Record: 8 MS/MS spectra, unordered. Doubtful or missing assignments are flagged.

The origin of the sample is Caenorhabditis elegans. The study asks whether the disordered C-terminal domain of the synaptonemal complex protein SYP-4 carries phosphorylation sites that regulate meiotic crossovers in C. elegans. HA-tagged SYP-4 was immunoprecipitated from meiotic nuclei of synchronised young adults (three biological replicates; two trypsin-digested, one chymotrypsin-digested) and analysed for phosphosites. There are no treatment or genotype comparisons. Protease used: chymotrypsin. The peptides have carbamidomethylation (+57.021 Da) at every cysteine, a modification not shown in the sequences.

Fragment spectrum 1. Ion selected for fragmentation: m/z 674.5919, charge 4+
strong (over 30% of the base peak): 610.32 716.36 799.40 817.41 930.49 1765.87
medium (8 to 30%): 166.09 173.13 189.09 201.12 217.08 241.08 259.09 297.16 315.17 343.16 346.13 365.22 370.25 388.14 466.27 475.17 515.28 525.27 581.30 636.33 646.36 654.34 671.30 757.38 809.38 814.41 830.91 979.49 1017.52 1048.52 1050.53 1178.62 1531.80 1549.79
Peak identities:
y1 166.09
LS-CO internal 173.13
DT-CO internal 189.09
LS internal 201.12
DT internal 217.08
EE-H2O internal 241.08
EE internal 259.09
SEE internal 346.13
y3 365.22
b4 370.25
EEE internal 388.14
y4 466.27
SEEE internal 475.17
y5 581.30
y13^2 646.36
b8 716.36
b9-H2O 799.40
y8 809.38
b16-H2O^2 814.41
b9 817.41
y16-H2O^2 830.91
b10 930.49
y10 979.49
b11 1017.52
y11 1050.53
y12 1178.62
y15 1549.79
y17 1765.87
Leading candidate: KIGASGSDTLSEEEIKAGLGGNDTKAF, probability 99%
Precursor error: +1.4 ppm
Backbone bonds with an ion: 15 of 26
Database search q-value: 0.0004
Measured neutral mass: 2694.338 Da

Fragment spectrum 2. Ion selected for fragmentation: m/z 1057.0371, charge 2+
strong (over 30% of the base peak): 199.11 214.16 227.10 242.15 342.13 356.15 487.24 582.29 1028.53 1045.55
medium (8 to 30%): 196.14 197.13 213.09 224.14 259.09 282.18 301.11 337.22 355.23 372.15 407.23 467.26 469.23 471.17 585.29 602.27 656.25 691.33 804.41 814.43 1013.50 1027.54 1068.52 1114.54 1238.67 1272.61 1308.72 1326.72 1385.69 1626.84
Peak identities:
PE-CO internal 199.11
DP internal 213.09
a2 214.16
b2-H2O 224.14
PE internal 227.10
b2 242.15
EE internal 259.09
PLA internal 282.18
GQD internal 301.11
b3-H2O 337.22
DPE internal 342.13
b3 355.23
PEE internal 356.15
AGQD internal 372.15
PLAGQ internal 467.26
y4-H2O 469.23
DPEE internal 471.17
y4 487.24
PLAGQD internal 582.29
y5 602.27
b10-H2O 1027.54
b10-NH3 1028.53
b10 1045.55
y10 1068.52
b12-NH3 1238.67
b13-H2O 1308.72
b13 1326.72
b16 1626.84
Leading candidate: QIISATKSTDPLAGQDPEEL, probability 90%
Precursor error: +0.5 ppm
Backbone bonds with an ion: 6 of 19
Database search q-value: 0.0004
Measured neutral mass: 2112.060 Da

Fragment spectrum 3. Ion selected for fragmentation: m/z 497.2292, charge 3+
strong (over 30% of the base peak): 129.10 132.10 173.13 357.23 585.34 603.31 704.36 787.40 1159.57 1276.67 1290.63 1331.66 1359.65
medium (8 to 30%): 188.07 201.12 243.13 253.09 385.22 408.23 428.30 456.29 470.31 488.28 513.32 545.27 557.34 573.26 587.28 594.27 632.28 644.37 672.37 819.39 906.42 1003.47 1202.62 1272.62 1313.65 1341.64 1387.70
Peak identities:
y3 408.23
b5 594.27
Leading candidate: VDHQNMEEVKNF, probability 60%
Measured neutral mass: 1488.666 Da

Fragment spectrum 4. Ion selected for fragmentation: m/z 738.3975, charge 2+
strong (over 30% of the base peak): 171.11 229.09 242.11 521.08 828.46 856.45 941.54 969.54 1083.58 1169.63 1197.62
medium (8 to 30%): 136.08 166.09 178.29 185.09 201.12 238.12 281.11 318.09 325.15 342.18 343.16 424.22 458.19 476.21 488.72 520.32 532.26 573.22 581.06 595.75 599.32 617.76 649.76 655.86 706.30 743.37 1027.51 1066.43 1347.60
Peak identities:
y1 166.09
b2 171.11
INN internal 342.18
b11^2 599.32
b12^2 655.86
b7 743.37
a8 828.46
b8 856.45
a9 941.54
b9 969.54
b10 1083.58
a11 1169.63
b11 1197.62
Leading candidate: VATEREGIINNLF, probability 99%
Precursor error: +1.7 ppm
Backbone bonds with an ion: 7 of 12
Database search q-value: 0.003
Measured neutral mass: 1474.780 Da

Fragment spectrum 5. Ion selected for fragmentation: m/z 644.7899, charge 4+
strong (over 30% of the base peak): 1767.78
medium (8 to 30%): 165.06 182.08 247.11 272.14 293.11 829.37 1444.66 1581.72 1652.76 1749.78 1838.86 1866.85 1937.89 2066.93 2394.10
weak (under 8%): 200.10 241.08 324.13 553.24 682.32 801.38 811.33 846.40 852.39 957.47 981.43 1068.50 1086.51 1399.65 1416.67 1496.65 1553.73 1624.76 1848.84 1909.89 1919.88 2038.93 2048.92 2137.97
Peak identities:
y1 182.08
AQ internal 200.10
b2 272.14
y2-H2O 293.11
HAD internal 324.13
b6-H2O 682.32
a7 801.38
b7 829.37
b8 957.47
b9-H2O 1068.50
b9 1086.51
a13 1416.67
b13 1444.66
a14 1553.73
b14 1581.72
a15 1624.76
b15 1652.76
b16-H2O 1749.78
b16 1767.78
a17 1838.86
b17-H2O 1848.84
b17 1866.85
a18 1909.89
b18-H2O 1919.88
b18 1937.89
a19 2038.93
b19-H2O 2048.92
b19 2066.93
b20 2137.97
Leading candidate: RDPTETEKEETGAHADVAEAQEY, probability 99%
Precursor error: -0.2 ppm
Backbone bonds with an ion: 13 of 22
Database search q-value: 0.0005
Measured neutral mass: 2575.130 Da

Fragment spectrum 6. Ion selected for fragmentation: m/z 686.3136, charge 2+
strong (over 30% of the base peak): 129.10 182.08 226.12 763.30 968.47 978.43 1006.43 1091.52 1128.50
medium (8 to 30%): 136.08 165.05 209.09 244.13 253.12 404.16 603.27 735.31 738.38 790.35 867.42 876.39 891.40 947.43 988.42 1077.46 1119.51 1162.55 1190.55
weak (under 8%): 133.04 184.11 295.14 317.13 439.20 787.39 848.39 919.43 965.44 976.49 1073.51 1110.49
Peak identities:
imm(C(cam)) 133.04
imm(Y) 136.08
y1 182.08
b2-H2O 226.12
b2 244.13
y2 253.12
b3 404.16
b7^2 439.20
y6 738.38
b6 790.35
y7 867.42
y8 968.47
a8 978.43
b8-H2O 988.42
b8 1006.43
a9 1091.52
y9-H2O 1110.49
b9 1119.51
y9 1128.50
a10 1162.55
b10 1190.55
Leading candidate: DKCTERSEIAY, probability 99%
Precursor error: -0.7 ppm
Backbone bonds with an ion: 9 of 10
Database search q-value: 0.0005
Measured neutral mass: 1370.613 Da

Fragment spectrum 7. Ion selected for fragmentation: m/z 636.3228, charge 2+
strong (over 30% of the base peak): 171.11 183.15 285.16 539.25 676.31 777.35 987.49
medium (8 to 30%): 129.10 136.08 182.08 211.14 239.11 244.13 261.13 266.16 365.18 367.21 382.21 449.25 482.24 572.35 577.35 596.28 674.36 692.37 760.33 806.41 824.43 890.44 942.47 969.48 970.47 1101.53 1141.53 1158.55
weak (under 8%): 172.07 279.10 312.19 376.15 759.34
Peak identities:
imm(Y) 136.08
b2 171.11
GN internal 172.07
y1 182.08
PI-CO internal 183.15
PI internal 211.14
TH internal 239.11
KD internal 244.13
HK internal 266.16
y2-NH3 279.10
b3 285.16
PIT internal 312.19
b4-NH3 365.18
THK internal 367.21
b4 382.21
PITH internal 449.25
THKD internal 482.24
y4 539.25
PITHK internal 577.35
y5 676.31
PITHKD internal 692.37
y6-H2O 759.34
y6-NH3 760.33
y6 777.35
y7 890.44
y8-H2O 969.48
y8-NH3 970.47
y8 987.49
y9 1101.53
y10-NH3 1141.53
y10 1158.55
Leading candidate: IGNPITHKDNY, probability 99%
Precursor error: +0.4 ppm
Backbone bonds with an ion: 8 of 10
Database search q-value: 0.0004
Measured neutral mass: 1270.631 Da

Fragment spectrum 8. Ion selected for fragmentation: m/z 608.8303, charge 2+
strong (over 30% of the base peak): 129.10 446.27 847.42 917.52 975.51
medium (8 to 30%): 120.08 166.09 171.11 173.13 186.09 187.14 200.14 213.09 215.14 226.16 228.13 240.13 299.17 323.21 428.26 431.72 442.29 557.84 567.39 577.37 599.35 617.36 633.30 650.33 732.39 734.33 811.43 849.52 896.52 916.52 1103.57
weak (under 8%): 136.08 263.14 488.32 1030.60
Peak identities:
y4 488.32
y5-H2O 599.35
y5 617.36
y6 732.39
y7 847.42
y8 975.51
Leading candidate: AGIKDDELSRL, probability 99%
Precursor error: +0.1 ppm
Backbone bonds with an ion: 5 of 10
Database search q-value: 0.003
Measured neutral mass: 1215.646 Da